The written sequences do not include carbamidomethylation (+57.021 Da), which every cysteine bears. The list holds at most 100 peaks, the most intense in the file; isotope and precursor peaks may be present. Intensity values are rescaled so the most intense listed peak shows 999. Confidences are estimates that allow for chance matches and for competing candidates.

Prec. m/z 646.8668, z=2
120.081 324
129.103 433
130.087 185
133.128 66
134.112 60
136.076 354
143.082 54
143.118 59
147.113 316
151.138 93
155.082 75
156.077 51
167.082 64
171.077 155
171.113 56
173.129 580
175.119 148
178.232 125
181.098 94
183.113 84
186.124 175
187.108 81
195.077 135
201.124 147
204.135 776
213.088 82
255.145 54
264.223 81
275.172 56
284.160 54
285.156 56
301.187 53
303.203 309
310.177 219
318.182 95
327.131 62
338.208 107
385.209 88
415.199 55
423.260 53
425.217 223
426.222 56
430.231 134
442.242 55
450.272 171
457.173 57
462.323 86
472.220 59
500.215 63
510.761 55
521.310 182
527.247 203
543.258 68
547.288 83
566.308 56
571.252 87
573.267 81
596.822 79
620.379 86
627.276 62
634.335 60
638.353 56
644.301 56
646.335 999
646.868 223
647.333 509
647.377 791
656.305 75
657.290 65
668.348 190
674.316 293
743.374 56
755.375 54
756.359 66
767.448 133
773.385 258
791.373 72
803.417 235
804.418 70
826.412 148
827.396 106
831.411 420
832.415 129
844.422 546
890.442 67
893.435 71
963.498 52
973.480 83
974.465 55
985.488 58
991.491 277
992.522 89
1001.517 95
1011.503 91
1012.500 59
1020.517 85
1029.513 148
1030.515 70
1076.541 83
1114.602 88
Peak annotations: 151.138 y1 +K(+4) | 264.223 y2 +L | 462.323 y4 +PT | 668.348 b6 | 831.411 b7 +Y | 1029.513 b9 +PT | 133.128 y1-18 | 134.112 y1-17 | 1011.503 b9-18 | 803.417 a7 | 1001.517 a9 | 638.353 p-17^2 | 646.868 p^2 | 120.081 imm. F | 136.076 imm. Y | 804.418 a7 isotope | 832.415 b7 isotope | 1012.500 b9-18 isotope | 1030.515 b9 isotope
What it could be:
  R(+6)FDVSGYPTLK(+4) (unlikely, 35%)
  R(+6)FDVSGYPTIK(+4) (unlikely, 35%)
  something else (unlikely, 30%)
Mass alone cannot separate the I and L versions.
Observed mass: 1291.719 Da

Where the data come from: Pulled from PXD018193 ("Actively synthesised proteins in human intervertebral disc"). The sample derives from Homo sapiens. Sample conditions: material: nucleus pulposus; clinical group: adolescent idiopathic scoliosis (young, non-degenerated); treatment: ex vivo explant culture with heavy arginine and lysine in hypoxia (1% oxygen); time: 7 days; medium: arginine- and lysine-free alpha-MEM with 10% dialysed FBS, Arg6 and Lys4. Cleaved with trypsin. Spectra from Orbitrap Fusion Lumos, fragmentation method HCD.